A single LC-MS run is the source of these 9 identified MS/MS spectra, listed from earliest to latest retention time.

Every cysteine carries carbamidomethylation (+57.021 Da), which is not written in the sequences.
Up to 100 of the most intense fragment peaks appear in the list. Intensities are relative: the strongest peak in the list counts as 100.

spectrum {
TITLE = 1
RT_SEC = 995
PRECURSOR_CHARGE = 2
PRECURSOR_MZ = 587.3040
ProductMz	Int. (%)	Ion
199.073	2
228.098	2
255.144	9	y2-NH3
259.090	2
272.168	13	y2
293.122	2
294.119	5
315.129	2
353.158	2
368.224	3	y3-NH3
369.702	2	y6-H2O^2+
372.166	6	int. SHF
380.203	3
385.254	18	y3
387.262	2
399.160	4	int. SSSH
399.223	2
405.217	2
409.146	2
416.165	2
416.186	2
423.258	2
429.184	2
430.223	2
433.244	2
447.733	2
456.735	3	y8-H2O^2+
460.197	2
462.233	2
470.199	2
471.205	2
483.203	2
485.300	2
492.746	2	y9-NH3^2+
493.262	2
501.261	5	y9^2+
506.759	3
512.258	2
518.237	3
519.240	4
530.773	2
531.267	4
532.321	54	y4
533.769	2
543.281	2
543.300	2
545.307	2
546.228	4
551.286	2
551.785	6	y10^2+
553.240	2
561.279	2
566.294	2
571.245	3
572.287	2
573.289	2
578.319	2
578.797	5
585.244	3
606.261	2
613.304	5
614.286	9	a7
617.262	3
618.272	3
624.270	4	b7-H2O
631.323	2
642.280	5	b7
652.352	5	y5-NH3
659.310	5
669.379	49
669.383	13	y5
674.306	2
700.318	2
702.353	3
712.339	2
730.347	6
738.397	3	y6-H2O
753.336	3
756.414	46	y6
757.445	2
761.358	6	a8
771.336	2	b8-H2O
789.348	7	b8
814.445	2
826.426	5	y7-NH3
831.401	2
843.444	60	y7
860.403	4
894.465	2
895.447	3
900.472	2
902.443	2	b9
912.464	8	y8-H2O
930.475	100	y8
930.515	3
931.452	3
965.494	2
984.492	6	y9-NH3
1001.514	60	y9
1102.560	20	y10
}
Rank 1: ATASSSHFLPR (confidence 99%)
PTMs: none
Molecular formula: C51H80N16O16
Monoisotopic mass: 1172.5938 Da
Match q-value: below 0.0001

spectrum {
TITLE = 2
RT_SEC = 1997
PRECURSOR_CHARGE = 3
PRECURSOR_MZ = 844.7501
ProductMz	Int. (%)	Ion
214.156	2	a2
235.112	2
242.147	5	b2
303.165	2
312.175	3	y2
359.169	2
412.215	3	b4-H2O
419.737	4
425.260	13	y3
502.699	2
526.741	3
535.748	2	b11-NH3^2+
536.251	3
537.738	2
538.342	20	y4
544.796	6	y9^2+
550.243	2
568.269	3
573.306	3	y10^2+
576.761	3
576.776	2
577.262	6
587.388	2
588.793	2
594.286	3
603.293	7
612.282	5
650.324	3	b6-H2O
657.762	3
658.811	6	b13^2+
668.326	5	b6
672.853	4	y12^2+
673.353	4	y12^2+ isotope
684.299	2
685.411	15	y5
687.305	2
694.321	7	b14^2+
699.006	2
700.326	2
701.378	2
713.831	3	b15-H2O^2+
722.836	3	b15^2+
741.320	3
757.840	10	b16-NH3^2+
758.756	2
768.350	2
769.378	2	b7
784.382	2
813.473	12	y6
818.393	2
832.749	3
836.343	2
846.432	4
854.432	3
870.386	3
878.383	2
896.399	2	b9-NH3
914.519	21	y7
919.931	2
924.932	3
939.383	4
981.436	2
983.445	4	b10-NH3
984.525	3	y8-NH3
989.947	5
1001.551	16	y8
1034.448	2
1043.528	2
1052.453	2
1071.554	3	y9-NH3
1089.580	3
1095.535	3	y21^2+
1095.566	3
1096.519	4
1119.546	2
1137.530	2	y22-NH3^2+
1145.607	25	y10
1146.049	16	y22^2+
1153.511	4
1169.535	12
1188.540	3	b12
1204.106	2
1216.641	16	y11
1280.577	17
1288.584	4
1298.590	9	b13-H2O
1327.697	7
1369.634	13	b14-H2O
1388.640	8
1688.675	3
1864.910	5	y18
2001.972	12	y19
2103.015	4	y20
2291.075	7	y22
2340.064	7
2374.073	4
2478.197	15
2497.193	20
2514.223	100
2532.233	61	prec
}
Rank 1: QLTSTHTGSSSTQAGSSTQFILHR (confidence 99%)
PTMs: none
Molecular formula: C105H170N34O39
Monoisotopic mass: 2531.2364 Da
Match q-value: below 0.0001

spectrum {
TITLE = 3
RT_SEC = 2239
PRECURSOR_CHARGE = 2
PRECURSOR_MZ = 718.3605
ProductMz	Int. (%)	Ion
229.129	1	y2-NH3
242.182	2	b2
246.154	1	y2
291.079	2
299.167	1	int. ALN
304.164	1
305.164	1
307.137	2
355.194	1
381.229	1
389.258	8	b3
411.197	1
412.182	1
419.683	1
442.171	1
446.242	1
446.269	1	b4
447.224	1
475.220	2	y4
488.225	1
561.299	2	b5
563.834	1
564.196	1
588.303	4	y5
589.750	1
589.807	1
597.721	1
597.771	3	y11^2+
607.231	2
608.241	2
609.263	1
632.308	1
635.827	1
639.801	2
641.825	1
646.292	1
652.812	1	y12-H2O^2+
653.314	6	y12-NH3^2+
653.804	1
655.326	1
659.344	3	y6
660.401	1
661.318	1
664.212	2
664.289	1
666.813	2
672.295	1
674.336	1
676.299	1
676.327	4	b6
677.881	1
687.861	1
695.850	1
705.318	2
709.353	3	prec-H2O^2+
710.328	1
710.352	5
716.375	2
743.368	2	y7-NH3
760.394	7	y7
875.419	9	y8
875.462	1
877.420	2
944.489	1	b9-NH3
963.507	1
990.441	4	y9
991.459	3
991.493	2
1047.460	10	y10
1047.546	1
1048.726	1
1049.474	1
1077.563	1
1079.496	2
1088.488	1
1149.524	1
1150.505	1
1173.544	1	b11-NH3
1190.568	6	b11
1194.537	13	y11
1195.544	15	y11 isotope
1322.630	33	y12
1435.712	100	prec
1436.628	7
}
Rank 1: LKFGDDTALNDAR (confidence 99%)
PTMs: none
Molecular formula: C61H98N18O22
Monoisotopic mass: 1434.7103 Da
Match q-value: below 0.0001

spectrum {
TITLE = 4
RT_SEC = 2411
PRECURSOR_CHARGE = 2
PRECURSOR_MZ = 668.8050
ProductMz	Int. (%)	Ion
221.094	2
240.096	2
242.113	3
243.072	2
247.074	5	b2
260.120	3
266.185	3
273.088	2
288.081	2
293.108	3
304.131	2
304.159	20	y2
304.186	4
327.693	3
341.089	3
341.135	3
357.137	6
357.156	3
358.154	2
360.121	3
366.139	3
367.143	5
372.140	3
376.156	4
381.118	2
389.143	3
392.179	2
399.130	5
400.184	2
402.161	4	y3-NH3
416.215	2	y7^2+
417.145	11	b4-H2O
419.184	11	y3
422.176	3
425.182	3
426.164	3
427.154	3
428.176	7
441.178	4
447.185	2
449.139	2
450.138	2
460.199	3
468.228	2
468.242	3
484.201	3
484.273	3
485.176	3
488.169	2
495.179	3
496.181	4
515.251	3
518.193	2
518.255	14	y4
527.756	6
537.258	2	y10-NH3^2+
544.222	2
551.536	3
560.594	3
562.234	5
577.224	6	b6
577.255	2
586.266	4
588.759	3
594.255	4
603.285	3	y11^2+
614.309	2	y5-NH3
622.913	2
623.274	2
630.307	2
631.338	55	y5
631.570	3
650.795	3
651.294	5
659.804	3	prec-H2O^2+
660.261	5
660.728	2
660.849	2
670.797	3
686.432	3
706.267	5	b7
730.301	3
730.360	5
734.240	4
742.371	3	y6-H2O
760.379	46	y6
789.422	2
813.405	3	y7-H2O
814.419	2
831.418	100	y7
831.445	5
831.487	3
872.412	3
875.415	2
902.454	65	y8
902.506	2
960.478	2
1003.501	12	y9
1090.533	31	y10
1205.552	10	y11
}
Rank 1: MDSTAAELVDER (confidence 99%)
PTMs: none
Molecular formula: C53H89N15O23S
Monoisotopic mass: 1335.5976 Da
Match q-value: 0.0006

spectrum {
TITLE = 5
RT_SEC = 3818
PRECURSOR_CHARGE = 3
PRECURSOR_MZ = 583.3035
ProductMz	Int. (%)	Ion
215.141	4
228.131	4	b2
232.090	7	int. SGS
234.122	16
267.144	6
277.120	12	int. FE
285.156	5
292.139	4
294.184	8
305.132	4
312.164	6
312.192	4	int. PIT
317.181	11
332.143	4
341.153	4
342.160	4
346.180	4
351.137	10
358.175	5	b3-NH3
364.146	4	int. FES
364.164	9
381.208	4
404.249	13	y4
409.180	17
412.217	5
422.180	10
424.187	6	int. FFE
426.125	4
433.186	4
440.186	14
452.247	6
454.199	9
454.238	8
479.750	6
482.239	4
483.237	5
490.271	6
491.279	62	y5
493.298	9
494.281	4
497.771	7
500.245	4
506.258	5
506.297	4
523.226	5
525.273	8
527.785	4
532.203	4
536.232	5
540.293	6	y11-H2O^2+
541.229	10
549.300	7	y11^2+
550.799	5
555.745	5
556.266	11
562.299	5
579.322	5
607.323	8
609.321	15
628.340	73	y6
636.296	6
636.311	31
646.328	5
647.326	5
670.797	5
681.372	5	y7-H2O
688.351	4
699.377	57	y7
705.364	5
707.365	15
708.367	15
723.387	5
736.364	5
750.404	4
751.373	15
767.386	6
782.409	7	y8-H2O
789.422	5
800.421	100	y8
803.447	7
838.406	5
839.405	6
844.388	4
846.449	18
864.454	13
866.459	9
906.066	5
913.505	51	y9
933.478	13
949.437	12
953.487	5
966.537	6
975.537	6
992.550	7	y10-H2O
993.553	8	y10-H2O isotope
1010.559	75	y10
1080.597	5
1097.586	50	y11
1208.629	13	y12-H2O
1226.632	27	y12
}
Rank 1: INFFESPITAHSGSIK (confidence 99%)
PTMs: none
Molecular formula: C80H122N20O24
Monoisotopic mass: 1746.8941 Da
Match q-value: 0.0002

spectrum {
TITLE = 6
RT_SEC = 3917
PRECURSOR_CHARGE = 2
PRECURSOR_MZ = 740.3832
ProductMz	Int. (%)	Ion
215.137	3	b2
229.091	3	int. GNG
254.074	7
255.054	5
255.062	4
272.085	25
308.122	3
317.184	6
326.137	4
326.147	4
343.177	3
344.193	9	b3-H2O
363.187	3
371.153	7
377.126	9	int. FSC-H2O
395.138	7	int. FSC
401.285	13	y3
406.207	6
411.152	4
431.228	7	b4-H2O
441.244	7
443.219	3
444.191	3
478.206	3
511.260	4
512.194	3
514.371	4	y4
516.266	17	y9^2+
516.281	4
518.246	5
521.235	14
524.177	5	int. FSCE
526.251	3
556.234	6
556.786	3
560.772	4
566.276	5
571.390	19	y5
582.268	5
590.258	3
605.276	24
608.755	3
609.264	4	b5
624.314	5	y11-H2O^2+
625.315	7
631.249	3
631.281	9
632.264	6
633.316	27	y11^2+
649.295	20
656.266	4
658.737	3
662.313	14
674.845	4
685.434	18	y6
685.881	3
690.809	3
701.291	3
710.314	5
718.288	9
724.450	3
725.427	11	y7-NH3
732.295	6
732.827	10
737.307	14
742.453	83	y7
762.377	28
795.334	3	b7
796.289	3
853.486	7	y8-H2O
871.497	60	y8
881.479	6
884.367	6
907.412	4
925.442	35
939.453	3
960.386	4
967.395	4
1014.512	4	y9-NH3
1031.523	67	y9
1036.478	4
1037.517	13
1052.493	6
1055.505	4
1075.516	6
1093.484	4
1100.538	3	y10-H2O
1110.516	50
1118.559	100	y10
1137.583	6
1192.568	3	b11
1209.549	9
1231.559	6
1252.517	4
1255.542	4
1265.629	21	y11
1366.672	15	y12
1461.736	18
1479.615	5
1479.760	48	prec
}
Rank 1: LTFSCEGNGLIIR (confidence 99%)
PTMs: only the fixed ones
Molecular formula: C64H106N18O20S
Monoisotopic mass: 1478.7551 Da
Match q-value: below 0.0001

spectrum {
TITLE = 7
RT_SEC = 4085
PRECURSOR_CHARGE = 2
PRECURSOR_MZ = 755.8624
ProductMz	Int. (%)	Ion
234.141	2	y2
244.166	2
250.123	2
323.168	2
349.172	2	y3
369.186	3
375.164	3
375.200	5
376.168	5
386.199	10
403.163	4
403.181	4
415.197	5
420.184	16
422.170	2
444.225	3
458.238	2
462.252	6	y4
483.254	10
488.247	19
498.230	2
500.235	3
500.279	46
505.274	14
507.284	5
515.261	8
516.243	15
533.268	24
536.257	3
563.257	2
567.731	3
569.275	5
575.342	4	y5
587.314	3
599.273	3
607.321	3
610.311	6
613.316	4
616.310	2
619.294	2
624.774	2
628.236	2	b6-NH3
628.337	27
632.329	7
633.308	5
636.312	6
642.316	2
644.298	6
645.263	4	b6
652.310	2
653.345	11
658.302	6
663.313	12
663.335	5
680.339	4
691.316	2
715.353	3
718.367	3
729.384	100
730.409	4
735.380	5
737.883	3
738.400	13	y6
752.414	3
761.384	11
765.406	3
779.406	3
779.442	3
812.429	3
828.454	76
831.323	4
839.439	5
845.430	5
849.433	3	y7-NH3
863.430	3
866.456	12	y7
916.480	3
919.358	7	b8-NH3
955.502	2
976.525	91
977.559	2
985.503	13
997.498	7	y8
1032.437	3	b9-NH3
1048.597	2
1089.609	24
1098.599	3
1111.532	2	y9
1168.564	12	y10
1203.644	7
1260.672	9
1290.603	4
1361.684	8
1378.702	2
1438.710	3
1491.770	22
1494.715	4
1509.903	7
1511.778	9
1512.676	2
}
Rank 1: DLNGNMQYLLDSK (confidence 90%)
PTMs: none
Molecular formula: C64H103N17O23S
Monoisotopic mass: 1509.7133 Da
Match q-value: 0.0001
Probably mixed in: FTGNLFVTQPLDR (2+), giving b4 420.184, y4 500.279, b5 533.268, y5 628.337, b6 680.339, y6 729.384, b7 779.406, y7 828.454

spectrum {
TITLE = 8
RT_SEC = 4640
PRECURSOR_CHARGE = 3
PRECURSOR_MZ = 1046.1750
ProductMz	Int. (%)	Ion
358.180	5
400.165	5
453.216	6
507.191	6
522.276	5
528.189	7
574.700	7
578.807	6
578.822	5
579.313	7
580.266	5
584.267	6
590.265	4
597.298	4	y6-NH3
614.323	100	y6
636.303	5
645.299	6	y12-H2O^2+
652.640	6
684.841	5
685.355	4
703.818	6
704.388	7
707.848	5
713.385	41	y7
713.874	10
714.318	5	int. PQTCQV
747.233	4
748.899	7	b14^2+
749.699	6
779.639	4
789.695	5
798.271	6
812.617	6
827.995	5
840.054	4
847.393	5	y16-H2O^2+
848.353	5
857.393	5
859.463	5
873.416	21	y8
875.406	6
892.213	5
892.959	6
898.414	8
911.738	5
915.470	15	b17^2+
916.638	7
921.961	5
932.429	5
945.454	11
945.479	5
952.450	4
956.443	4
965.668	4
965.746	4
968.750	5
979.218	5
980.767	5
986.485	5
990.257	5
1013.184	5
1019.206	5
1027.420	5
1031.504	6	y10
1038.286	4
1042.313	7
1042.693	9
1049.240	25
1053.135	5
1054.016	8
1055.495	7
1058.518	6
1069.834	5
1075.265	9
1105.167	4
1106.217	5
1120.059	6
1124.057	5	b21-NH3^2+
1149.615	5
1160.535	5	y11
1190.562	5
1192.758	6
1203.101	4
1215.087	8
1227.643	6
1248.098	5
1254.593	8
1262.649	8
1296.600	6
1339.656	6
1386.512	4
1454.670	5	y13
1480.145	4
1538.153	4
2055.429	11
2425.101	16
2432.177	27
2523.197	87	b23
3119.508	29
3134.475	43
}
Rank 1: SIIKPQTCQVAQAAGEFFESACVPGANQK (confidence 90%)
PTMs: only the fixed ones
Molecular formula: C135H214N38O44S2
Monoisotopic mass: 3135.5118 Da
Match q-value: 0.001

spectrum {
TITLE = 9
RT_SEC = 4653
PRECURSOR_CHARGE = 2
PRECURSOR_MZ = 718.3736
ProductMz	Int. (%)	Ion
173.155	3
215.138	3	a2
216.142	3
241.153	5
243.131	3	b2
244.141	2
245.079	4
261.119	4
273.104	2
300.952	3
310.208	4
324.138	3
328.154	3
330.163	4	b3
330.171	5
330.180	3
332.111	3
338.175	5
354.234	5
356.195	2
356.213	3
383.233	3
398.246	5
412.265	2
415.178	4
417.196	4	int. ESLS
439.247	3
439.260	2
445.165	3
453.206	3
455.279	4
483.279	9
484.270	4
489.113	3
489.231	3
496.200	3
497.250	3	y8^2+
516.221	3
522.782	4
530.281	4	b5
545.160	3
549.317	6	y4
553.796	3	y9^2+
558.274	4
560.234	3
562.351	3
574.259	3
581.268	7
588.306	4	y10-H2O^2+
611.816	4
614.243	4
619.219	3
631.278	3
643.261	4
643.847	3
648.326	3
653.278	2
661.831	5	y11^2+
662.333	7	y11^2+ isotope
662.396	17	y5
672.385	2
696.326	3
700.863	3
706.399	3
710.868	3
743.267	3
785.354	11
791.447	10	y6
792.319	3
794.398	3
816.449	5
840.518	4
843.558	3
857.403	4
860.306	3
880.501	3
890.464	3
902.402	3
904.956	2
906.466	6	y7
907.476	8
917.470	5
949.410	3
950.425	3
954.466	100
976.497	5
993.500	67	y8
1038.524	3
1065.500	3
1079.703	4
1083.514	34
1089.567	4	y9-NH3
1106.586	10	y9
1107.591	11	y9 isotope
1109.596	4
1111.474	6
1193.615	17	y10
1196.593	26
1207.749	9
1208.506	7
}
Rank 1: LESLSDEINFLR (confidence 99%)
PTMs: none
Molecular formula: C63H102N16O22
Monoisotopic mass: 1434.7355 Da
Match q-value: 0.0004

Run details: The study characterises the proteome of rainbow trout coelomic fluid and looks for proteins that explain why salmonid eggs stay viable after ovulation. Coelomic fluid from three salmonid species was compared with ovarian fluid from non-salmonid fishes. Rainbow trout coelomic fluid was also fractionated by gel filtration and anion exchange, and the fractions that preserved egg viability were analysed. For digestion, trypsin was used. Acquisition was done on timsTOF Pro.